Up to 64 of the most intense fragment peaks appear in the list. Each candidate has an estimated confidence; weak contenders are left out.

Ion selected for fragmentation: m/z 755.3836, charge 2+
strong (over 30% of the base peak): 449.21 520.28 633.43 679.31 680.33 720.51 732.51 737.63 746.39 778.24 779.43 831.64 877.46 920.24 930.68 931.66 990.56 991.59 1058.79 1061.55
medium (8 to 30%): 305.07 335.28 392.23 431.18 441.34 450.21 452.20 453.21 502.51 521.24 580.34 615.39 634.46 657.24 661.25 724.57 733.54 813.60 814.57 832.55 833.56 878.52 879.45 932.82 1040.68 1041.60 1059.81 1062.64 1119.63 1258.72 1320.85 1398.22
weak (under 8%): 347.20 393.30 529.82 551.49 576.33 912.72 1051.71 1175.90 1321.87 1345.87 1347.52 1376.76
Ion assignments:
335.28,y3 +TSK
392.23,y4 +G
449.21,y5 +G
520.28,y6 +A
633.43,y7 +L
732.51,y8 +V
831.64,y9 +V
930.68,y10 +V
1058.79,y11 +Q
529.82,y11^2+
1320.85,y13 +DF
305.07,b2 +[+42.0106]-M[+15.9949]D
452.20,b3 +F
580.34,b4 +Q
679.31,b5 +V
877.46,b7 +VV
990.56,b8 +L
1061.55,b9 +A
431.18,y5-H2O
615.39,y7-H2O
813.60,y9-H2O
912.72,y10-H2O
1040.68,y11-H2O
1258.72,b12-H2O
1345.87,b13-H2O
661.25,b5-H2O or y13^2+
746.39,prec-H2O^2+
450.21,y5 isotope
521.24,y6 isotope
634.46,y7 isotope
680.33,b5 isotope
733.54,y8 isotope
814.57,y9-H2O isotope
832.55,y9 isotope
878.52,b7 isotope
931.66,y10 isotope
991.59,b8 isotope
1059.81,y11 isotope
1062.64,b9 isotope
1321.87,y13 isotope
Peptide candidates: {"[+42.0106]-M[+15.9949]DFQVVVLAGGTSK": "99%"}
Calculated mass: 1508.7545 Da | Error: -1.2 ppm | Intensity explained: 77% | Bonds covered: 11 of 13 | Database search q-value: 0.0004 | Precursor neutral mass: 1508.753 Da | Residues the ladder does not order: T12-K14

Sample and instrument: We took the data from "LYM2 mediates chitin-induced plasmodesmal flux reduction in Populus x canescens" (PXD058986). Origin (species): Populus tremula x Populus alba. The sample: strain: INRA 717-1B4; material: leaf; extract: chitin bead affinity pull-down, SDS-PAGE gel slice in-gel tryptic digest. Proteins were cut into peptides with trypsin. Instrument | LTQ Orbitrap Velos. Expect fragment mass errors of up to 0.5 m/z.